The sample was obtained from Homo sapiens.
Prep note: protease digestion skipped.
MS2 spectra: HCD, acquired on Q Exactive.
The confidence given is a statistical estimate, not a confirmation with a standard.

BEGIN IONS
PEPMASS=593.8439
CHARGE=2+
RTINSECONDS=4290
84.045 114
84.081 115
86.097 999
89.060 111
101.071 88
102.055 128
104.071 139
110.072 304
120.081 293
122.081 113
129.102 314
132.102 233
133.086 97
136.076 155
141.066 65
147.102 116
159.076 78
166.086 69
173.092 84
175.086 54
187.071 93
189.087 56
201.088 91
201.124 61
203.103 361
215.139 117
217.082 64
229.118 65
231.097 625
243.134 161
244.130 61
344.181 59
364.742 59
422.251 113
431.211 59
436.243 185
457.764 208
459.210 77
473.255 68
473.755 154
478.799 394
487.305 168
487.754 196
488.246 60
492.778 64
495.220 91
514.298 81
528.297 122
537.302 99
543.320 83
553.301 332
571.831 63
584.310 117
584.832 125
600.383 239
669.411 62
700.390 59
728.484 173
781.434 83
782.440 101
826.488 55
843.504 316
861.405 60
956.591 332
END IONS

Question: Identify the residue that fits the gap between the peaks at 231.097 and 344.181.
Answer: For a gap of 113.084, the match is leucine or isoleucine (L/I), with residue mass 113.084.

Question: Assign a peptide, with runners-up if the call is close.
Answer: TELDKIRQAL
Match probability: 0.99
Lower-ranked matches: nothing close

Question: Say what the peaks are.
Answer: 84.045 (imm E-18); 84.081 (imm K-17); 86.097 (imm L/I); 101.071 (imm Q); 102.055 (imm E); 132.102 (y1); 201.124 (int(LD-28)); 203.103 (a2); 215.139 (int(EL-28)); 229.118 (int(LD)); 231.097 (b2); 243.134 (int(EL)); 244.130 (int(DK)); 344.181 (b3); 364.742 (y6^2); 431.211 (a4); 459.210 (b4); 478.799 (y8^2); 492.778 (b8^2); 528.297 (b9^2); 543.320 (y9^2); 584.832 (precursor-18^2); 600.383 (y5); 700.390 (b6); 728.484 (y6); 843.504 (y7); 956.591 (y8)